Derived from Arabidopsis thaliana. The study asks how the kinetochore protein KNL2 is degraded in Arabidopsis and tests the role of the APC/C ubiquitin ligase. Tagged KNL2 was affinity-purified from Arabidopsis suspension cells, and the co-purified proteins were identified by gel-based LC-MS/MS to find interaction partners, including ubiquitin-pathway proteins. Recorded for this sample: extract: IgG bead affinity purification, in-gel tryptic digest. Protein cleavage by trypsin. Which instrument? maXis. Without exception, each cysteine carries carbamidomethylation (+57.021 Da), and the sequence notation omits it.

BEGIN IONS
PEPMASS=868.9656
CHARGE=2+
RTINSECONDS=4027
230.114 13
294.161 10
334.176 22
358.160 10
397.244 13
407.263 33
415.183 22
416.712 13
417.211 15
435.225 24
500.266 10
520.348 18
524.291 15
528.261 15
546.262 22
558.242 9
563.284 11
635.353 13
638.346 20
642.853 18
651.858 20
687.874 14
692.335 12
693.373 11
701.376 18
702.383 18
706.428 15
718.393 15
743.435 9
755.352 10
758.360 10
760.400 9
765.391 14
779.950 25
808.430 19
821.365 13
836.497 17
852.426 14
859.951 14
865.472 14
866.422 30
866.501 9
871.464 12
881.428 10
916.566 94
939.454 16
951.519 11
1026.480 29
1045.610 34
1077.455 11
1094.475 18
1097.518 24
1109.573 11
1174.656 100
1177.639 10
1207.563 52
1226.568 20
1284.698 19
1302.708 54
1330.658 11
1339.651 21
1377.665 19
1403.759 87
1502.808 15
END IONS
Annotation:
y3 +IFK 407.263
y4 +I 520.348
y5 +W 706.428
y7 +PL 916.566
y8 +E 1045.610
y9 +E 1174.656
y10 +Q 1302.708
y10 2+ 651.858
y11 +T 1403.759
y11 2+ 702.383
y12 +V 1502.808
b3 +YAV 334.176
b4 +T 435.225
b5 +Q 563.284
b6 +E 692.335
b7 +E 821.365
b11 1330.658
y10-H2O 1284.698
y10-H2O 2+ 642.853
y11-H2O 2+ 693.373
b4-H2O 417.211
b5-NH3 546.262
p-H2O 2+ 859.951
int TQ 230.114
Suggested sequence: YAVTQEEPLWIIFK (confidence 0.99)
Modified residues: none; Formula: C85H125N17O22; Theoretical neutral mass: 1735.9185 Da; Mass error: -1.1 ppm; Bond coverage: 9 of 13; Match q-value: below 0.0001; Neutral mass: 1735.917 Da